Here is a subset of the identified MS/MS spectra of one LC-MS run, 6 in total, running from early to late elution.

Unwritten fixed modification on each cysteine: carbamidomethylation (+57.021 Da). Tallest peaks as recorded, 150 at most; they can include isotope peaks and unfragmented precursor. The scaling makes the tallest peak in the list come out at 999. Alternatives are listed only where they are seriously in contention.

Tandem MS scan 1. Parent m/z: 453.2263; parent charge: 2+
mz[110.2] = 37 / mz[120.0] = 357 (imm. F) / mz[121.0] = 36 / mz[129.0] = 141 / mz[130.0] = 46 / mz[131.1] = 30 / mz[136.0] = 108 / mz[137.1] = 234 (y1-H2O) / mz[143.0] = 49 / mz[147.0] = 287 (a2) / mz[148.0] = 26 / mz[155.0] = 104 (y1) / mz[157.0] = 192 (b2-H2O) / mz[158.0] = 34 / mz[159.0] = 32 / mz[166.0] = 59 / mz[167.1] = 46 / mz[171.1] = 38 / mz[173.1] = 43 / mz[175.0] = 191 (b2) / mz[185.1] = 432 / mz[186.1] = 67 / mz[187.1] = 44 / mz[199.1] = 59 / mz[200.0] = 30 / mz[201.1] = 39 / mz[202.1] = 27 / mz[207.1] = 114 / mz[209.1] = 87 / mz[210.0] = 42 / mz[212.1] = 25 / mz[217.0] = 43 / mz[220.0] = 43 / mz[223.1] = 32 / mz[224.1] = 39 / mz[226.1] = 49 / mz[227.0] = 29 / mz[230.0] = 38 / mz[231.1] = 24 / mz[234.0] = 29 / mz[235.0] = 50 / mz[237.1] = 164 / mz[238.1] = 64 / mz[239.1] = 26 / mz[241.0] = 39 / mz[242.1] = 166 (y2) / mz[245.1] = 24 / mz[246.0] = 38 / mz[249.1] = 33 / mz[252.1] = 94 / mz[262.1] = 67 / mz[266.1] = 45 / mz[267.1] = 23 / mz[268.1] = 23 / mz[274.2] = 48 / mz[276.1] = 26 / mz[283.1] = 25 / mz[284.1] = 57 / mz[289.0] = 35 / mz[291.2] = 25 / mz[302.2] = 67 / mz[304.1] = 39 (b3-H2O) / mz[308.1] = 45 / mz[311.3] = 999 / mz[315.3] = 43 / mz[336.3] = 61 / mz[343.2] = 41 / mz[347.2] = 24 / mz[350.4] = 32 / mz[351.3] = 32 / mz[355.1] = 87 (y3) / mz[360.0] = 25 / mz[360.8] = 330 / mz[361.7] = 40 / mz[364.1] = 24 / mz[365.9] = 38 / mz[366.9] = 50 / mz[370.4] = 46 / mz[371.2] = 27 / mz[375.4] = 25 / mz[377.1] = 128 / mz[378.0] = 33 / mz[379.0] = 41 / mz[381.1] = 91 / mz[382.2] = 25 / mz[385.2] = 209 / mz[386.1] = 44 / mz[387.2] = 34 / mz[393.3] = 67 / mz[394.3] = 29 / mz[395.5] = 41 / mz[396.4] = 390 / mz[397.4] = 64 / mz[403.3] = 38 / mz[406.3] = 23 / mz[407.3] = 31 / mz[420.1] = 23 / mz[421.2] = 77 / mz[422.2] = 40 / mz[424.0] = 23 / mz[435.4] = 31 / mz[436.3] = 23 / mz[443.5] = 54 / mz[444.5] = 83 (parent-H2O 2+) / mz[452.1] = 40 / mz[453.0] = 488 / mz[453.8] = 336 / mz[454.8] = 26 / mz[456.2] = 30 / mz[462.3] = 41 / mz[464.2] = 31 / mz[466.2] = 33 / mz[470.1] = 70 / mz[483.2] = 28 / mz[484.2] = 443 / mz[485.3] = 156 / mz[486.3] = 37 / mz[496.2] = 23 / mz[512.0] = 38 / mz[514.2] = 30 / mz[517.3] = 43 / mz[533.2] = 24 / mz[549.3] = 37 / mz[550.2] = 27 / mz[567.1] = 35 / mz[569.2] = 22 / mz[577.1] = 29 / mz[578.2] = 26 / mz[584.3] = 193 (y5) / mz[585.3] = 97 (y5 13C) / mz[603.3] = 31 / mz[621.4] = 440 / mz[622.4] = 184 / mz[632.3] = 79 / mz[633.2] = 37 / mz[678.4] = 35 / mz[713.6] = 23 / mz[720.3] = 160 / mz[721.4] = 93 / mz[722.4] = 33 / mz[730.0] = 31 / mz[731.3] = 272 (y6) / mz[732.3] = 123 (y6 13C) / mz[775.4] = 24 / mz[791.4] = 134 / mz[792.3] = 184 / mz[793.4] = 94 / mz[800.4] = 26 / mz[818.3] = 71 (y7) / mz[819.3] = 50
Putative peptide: SSFNDISK[Label:13C(6)15N(2)] - 0.99
Calculated monoisotopic mass: 904.4382 Da | Intensity explained: 20% | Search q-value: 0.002 | From protein: Eukaryotic translation initiation factor 3 subunit C (NIP1, P32497)

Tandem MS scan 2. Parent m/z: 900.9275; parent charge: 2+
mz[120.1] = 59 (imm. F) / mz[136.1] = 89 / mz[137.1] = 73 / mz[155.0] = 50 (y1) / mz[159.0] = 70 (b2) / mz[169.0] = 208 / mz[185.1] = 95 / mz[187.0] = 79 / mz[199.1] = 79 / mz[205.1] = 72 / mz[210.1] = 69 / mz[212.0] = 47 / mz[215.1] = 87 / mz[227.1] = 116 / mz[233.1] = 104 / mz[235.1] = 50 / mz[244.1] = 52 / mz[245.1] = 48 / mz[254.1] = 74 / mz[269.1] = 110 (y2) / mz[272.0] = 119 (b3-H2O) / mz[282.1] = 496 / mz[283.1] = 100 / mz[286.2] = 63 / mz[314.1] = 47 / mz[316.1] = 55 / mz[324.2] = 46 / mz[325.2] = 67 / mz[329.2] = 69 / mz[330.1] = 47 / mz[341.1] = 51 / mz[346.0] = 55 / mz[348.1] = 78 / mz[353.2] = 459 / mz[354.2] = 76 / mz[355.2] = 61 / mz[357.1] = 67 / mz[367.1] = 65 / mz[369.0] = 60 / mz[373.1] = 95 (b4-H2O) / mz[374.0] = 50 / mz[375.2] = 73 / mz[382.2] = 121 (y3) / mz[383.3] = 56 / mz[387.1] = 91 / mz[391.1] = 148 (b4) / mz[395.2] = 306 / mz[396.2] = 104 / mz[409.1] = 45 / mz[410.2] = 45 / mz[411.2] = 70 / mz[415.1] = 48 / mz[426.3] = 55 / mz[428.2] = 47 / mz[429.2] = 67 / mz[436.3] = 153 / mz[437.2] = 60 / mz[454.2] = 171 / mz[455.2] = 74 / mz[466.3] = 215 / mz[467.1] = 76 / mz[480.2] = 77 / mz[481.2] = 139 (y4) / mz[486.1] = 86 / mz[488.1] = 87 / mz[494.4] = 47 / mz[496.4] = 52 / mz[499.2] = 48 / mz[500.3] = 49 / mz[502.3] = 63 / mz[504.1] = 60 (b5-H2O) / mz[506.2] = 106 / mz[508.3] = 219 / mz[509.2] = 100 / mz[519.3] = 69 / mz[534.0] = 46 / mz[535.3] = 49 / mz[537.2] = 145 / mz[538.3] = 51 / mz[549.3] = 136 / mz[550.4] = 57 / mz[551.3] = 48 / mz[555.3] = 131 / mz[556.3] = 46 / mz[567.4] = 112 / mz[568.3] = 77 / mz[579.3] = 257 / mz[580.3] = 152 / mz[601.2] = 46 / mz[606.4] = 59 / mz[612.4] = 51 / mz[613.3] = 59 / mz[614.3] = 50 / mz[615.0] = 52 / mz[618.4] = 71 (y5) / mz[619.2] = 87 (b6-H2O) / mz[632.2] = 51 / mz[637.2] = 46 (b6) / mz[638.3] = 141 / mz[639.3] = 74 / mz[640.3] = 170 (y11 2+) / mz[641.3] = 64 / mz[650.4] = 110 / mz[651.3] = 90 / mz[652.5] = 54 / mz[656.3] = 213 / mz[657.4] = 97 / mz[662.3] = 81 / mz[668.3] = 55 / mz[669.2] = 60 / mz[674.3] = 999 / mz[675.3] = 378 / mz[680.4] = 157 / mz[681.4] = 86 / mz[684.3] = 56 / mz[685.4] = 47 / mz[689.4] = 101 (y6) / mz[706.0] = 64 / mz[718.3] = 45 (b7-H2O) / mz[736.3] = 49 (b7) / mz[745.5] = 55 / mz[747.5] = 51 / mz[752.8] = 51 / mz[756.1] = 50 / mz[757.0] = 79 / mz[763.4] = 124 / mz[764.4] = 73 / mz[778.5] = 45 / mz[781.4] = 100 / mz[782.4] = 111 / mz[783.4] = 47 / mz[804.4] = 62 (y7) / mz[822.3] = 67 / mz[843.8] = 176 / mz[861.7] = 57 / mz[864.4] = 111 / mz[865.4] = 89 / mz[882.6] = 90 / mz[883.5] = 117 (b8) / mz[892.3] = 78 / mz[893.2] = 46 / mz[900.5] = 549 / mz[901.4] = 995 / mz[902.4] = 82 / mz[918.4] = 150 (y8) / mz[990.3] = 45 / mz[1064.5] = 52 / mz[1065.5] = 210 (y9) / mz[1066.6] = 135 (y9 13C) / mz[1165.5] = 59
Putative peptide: GTMTMDVFNDAHVLNK[Label:13C(6)15N(2)] - 0.90
Calculated monoisotopic mass: 1799.8426 Da | Intensity explained: 14% | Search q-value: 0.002 | From protein: 26S proteasome regulatory subunit RPN1 (RPN1, P38764)

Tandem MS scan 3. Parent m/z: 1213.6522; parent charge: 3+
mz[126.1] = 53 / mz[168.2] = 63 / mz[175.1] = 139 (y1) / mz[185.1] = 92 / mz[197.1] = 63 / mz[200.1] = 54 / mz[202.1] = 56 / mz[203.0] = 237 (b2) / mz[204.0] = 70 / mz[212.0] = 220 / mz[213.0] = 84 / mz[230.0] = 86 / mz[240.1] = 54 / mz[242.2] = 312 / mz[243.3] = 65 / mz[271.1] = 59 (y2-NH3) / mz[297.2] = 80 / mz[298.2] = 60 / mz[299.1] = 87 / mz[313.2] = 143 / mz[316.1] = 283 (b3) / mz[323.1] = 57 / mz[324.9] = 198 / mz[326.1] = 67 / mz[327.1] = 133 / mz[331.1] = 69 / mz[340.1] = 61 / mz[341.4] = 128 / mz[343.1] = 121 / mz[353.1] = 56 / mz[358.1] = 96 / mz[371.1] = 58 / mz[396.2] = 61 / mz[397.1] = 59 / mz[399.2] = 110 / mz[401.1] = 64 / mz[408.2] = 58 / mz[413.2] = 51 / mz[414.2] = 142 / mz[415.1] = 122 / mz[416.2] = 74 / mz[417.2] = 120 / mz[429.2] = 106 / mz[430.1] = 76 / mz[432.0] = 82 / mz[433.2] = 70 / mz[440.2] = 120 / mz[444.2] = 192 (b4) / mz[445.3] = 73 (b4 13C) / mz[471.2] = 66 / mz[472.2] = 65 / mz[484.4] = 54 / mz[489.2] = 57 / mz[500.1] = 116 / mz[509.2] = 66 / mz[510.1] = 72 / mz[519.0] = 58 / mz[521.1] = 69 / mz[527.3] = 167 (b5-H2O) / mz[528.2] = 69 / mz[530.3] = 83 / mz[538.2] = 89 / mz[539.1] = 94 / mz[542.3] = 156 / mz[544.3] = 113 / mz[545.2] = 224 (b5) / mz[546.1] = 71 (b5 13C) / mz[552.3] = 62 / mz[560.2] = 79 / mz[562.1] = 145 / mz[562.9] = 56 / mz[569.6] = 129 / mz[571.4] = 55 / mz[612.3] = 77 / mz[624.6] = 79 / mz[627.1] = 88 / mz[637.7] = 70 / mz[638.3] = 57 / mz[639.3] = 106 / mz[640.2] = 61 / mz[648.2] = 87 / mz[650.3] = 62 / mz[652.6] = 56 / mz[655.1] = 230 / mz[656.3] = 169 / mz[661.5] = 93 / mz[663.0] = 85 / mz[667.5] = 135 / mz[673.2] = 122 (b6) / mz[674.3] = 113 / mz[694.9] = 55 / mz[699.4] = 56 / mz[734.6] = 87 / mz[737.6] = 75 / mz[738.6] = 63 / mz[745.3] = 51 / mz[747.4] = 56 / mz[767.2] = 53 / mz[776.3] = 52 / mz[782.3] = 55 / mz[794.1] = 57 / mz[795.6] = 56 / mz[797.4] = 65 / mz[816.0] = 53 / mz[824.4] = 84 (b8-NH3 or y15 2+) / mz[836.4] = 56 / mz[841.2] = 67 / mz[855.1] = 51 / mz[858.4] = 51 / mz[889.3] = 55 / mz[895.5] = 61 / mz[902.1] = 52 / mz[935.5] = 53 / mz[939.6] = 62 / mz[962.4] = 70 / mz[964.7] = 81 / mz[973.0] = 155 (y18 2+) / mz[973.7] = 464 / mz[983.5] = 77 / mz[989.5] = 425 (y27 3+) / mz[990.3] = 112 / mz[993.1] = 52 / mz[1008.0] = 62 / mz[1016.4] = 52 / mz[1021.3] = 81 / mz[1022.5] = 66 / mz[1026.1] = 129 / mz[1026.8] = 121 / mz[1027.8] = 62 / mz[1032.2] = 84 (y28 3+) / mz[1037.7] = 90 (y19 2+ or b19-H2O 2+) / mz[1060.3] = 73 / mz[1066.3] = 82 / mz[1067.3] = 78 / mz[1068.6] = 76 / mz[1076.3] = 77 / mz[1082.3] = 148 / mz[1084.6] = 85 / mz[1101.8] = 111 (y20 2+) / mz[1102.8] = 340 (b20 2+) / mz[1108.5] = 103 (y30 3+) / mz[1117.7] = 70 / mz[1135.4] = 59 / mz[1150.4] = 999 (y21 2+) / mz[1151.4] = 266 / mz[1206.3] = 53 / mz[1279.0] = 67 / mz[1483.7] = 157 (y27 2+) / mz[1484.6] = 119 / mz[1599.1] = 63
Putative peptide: MALQTQPAQLQEPQEPLSTLRPVSNPTIPSPLR with an M+1 precursor - 0.98
Calculated monoisotopic mass: 3636.9298 Da | Intensity explained: 26% | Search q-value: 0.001

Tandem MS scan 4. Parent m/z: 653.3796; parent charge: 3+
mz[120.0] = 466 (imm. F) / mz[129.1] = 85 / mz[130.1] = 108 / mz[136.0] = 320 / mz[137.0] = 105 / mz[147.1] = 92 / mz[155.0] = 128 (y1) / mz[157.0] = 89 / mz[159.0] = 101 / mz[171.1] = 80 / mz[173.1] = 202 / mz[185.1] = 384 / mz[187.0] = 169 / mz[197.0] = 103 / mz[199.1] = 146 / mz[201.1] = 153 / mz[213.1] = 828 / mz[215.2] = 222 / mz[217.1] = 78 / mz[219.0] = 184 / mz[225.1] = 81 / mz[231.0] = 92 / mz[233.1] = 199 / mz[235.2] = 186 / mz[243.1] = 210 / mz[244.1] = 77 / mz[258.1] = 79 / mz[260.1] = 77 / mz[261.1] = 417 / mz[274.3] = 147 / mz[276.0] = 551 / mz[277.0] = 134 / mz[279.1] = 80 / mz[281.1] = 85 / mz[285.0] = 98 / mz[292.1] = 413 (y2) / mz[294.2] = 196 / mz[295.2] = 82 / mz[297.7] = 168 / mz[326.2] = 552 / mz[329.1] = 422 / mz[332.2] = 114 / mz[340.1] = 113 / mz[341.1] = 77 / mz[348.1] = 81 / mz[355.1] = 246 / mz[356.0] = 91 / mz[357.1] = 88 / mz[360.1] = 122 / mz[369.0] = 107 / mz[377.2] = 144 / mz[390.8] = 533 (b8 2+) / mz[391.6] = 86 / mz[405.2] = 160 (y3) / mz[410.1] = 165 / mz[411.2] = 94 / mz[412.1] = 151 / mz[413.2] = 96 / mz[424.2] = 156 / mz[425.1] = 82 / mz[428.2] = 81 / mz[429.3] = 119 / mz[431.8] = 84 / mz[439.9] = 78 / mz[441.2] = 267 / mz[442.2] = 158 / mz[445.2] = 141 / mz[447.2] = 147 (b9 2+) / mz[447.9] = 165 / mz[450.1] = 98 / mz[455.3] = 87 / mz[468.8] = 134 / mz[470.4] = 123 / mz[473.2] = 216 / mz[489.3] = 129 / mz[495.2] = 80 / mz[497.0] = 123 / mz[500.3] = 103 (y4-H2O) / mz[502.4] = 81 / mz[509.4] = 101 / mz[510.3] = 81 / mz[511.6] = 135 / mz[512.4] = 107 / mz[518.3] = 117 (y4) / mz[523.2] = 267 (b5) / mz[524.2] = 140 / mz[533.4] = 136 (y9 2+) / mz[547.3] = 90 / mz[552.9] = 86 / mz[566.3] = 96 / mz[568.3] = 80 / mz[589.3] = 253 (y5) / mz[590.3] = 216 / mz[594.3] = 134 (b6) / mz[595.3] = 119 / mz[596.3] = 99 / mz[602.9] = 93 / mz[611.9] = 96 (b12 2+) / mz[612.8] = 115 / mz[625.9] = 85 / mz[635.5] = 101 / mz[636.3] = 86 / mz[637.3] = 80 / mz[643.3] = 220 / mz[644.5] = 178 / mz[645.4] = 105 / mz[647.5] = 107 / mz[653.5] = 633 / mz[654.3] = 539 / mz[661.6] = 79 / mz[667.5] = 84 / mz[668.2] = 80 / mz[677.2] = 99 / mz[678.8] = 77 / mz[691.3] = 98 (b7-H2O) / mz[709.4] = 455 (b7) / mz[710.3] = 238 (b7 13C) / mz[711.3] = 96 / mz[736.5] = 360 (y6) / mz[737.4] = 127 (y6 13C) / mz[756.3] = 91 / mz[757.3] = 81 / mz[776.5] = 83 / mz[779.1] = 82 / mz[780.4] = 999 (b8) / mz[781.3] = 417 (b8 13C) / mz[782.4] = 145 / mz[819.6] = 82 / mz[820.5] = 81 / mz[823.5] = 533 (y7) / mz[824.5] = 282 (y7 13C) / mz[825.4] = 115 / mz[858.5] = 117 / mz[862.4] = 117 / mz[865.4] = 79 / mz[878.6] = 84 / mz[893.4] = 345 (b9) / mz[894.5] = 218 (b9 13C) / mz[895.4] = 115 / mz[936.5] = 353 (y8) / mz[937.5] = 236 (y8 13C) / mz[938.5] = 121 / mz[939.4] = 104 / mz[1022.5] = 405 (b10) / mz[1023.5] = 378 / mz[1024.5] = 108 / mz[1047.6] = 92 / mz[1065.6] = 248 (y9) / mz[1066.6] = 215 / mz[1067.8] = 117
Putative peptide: R[Label:13C(6)15N(4)]ATAIADALELSFALIHK[Label:13C(6)15N(2)] - 0.99
Calculated monoisotopic mass: 1957.1116 Da | Intensity explained: 31% | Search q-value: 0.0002 | From protein: Ribose-phosphate pyrophosphokinase 5 (PRS5, Q12265)

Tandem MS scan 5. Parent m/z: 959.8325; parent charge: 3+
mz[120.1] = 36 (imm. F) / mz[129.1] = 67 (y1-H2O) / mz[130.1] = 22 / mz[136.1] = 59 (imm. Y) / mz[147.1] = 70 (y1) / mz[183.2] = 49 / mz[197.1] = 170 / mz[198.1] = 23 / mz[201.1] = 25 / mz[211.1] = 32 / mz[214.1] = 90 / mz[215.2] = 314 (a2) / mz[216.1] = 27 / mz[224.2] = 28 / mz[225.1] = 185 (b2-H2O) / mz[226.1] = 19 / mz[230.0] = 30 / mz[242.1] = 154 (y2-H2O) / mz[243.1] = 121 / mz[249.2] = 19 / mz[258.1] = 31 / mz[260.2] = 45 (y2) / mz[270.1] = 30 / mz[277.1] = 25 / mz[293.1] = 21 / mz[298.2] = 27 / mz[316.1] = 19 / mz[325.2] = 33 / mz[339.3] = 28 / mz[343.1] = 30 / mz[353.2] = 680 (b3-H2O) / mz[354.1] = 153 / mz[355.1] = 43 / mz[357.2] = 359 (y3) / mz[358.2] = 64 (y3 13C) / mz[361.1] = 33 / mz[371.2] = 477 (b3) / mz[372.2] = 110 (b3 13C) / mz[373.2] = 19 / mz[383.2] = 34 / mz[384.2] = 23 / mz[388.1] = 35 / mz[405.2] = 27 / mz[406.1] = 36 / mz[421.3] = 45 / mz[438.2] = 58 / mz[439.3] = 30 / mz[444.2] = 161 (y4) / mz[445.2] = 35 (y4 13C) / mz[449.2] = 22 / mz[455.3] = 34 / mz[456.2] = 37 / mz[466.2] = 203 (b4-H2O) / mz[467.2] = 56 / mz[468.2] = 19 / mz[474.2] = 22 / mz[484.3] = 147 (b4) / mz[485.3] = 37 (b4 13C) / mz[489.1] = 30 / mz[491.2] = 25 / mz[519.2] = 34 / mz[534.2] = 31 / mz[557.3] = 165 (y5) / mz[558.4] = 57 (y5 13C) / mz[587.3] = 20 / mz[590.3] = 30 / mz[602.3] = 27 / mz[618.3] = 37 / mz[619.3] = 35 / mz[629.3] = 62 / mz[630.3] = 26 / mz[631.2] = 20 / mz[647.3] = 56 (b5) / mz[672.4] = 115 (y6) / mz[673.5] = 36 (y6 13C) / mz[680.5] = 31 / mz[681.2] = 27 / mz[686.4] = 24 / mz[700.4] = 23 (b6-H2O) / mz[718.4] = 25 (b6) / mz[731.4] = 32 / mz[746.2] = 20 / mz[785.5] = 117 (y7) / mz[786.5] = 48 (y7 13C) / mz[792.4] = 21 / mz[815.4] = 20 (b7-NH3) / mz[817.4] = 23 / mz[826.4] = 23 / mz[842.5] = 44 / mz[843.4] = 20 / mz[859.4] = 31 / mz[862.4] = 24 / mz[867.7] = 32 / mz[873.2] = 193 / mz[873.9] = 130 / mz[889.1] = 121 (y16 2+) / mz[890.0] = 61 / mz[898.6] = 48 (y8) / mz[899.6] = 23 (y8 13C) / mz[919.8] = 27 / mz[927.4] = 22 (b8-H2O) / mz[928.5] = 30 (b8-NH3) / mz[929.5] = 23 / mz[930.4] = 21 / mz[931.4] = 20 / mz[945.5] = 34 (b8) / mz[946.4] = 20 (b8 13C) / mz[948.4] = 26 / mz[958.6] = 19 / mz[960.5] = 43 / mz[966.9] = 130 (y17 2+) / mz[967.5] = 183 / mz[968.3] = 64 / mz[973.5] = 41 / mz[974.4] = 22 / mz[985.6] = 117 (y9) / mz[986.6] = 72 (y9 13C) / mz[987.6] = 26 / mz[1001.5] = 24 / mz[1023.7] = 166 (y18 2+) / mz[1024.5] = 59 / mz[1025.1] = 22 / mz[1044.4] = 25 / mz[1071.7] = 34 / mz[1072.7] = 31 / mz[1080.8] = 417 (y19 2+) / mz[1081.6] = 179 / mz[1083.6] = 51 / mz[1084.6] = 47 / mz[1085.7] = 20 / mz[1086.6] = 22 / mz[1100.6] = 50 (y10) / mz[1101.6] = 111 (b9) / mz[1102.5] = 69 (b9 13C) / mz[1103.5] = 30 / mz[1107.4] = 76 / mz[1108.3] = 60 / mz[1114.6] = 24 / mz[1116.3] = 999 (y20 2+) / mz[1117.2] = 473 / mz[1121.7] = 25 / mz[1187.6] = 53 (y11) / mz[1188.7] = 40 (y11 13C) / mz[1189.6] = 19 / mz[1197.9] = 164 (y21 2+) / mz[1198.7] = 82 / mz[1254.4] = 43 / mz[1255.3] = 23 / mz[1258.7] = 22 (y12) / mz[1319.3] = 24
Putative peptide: ELQLYANLRPCNFASDSLLDLSPIK - 0.99
Calculated monoisotopic mass: 2876.4742 Da | Intensity explained: 59% | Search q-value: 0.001 | From protein: 3-isopropylmalate dehydrogenase (LEU2, P04173)

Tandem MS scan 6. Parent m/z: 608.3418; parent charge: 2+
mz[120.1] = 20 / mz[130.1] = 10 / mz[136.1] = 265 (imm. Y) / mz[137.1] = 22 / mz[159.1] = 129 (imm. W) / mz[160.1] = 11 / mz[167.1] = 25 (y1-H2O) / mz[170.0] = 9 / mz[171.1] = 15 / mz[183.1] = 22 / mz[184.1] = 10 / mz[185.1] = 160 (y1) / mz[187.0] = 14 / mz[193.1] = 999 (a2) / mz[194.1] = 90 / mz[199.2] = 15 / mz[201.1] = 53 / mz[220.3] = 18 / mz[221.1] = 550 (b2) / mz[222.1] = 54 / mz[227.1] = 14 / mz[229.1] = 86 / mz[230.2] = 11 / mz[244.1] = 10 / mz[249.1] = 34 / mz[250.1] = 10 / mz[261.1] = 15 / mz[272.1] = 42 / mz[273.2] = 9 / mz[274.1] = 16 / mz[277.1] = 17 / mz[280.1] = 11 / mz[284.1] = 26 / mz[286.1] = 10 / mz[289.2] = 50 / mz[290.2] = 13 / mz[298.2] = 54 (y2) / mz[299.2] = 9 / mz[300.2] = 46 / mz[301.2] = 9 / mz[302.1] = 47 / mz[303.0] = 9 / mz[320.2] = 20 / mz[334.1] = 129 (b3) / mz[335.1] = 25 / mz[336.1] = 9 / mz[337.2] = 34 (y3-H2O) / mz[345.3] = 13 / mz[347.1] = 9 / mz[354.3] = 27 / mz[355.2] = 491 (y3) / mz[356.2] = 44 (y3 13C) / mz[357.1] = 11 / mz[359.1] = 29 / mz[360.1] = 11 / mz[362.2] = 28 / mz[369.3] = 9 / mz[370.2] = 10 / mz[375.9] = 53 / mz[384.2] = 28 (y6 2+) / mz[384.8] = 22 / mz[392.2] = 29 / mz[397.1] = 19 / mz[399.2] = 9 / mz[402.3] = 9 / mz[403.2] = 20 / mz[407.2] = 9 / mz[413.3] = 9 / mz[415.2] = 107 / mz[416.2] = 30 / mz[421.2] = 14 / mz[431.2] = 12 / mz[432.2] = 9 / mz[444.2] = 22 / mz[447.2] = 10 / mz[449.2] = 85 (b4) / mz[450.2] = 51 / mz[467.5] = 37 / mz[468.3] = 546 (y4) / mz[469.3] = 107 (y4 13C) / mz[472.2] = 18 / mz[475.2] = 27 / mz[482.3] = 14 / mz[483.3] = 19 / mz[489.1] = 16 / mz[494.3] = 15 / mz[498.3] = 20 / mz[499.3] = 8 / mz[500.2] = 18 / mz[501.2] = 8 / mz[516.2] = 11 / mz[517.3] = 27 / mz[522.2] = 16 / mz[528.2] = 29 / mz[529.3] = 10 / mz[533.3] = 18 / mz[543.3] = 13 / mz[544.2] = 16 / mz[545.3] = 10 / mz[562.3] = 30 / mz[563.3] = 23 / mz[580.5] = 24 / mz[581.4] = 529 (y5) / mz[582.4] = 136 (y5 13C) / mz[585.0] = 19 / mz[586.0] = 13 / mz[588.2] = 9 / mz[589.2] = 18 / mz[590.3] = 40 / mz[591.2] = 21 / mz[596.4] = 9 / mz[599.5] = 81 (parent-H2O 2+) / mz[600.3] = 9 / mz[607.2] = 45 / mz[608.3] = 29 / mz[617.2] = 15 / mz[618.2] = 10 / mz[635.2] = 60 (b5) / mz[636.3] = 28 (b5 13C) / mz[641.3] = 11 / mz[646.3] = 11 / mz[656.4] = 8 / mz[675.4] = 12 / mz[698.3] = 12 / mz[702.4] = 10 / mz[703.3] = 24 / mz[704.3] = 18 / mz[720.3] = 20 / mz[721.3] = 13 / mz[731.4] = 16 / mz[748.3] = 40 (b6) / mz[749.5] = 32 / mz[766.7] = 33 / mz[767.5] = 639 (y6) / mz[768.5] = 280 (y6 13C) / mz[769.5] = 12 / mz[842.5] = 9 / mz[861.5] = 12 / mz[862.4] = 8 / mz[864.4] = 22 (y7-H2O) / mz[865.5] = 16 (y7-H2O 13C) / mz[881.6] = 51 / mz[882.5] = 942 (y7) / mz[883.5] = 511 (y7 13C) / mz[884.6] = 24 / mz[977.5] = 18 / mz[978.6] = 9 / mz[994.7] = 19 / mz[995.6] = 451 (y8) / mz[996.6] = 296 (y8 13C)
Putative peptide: GYLDWLLGLR[Label:13C(6)15N(4)] - 0.99
Calculated monoisotopic mass: 1214.6687 Da | Intensity explained: 75% | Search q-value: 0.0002 | From protein: Aromatic/aminoadipate aminotransferase 1 (ARO8, P53090)

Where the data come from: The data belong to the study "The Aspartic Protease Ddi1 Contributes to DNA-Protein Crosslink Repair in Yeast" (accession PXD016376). Species: Saccharomyces cerevisiae. The sample: material: chromatin fraction. Digested with trypsin. Acquired on Orbitrap Fusion with HCD. Fragment masses are of low resolution, good to about 0.5 m/z.